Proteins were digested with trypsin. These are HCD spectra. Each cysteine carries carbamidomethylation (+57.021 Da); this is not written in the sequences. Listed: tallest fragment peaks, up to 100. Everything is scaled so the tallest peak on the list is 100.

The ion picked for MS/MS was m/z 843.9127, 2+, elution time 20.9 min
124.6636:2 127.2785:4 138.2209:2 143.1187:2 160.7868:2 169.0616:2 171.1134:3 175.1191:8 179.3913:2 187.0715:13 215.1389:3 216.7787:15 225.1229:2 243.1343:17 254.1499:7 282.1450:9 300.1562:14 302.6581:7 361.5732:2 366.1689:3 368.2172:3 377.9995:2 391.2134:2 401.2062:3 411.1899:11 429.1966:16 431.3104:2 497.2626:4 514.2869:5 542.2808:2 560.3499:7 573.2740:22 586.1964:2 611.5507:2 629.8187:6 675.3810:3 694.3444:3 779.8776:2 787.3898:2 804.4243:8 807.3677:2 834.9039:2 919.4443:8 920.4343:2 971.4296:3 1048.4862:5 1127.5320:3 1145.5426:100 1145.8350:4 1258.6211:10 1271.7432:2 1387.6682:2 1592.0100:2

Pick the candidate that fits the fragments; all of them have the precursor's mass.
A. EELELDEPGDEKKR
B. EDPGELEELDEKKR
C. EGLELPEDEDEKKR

Answer: C

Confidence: 0.99
Interpreted peaks: internal GL-CO at 143.1187; b2-H2O at 169.0616; internal GL at 171.1134; y1 at 175.1191; b2 at 187.0715; internal LE-CO at 215.1389; internal LE-H2O at 225.1229; internal LE at 243.1343; b3-H2O at 282.1450; b3 at 300.1562; b4-H2O at 411.1899; b4 at 429.1966; y3 at 431.3104; a5 at 514.2869; b5 at 542.2808; y4 at 560.3499; y9 2+ at 573.2740; internal PEDED at 586.1964; y10 2+ at 629.8187; y5 at 675.3810; y11 2+ at 694.3444; y6-NH3 at 787.3898; y6 at 804.4243; precursor-H2O 2+ at 834.9039; y7 at 919.4443; y8 at 1048.4862; y9-H2O at 1127.5320; y9 at 1145.5426; y10 at 1258.6211; y11 at 1387.6682